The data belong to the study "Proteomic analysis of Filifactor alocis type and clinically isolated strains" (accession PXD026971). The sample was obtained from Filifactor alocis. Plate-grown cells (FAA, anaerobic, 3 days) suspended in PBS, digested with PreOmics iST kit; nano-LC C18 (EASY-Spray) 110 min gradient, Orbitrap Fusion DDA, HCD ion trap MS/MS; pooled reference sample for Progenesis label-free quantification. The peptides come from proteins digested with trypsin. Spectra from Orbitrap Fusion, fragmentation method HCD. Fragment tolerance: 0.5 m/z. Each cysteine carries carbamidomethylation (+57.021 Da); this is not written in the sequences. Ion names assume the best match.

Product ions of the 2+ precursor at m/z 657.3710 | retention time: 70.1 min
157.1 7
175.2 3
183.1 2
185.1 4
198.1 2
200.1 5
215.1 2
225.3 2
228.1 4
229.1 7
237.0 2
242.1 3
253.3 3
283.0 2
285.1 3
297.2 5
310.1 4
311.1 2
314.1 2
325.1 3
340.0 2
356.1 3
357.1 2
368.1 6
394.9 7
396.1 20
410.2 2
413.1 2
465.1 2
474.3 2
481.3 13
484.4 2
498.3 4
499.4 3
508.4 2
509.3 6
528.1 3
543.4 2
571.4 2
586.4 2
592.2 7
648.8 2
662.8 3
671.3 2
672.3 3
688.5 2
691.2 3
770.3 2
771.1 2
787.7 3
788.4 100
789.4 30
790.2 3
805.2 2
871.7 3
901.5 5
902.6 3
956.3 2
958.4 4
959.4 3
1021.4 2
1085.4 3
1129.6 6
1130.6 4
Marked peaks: 175.2 is y1 | 185.1 is b2 | 228.1 is y2-H2O | 229.1 is y2-NH3 | 242.1 is b3 | 356.1 is b4 | 396.1 is b5-NH3 | 413.1 is b5 | 498.3 is a6 | 508.4 is b6-H2O | 509.3 is b6-NH3 | 592.2 is y6 | 788.4 is y8 | 789.4 is y8 isotope | 901.5 is y9 | 902.6 is y9 isotope | 1129.6 is y12 | 1130.6 is y12 isotope
ID: ALGNGIPVGAFAAR
Reliability: 99%
Lower-ranked matches: none in contention
Monoisotopic mass: 1312.7252 Da; Intensity explained: 61%; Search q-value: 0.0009; Source protein: Acetylornithine aminotransferase (argD, D6GTY0); Location: 258-271; Protein's organism: Filifactor alocis; Measured neutral mass: 1312.727 Da; Order not fixed by the main ion series: A1-L2, P7-V8, G9-A13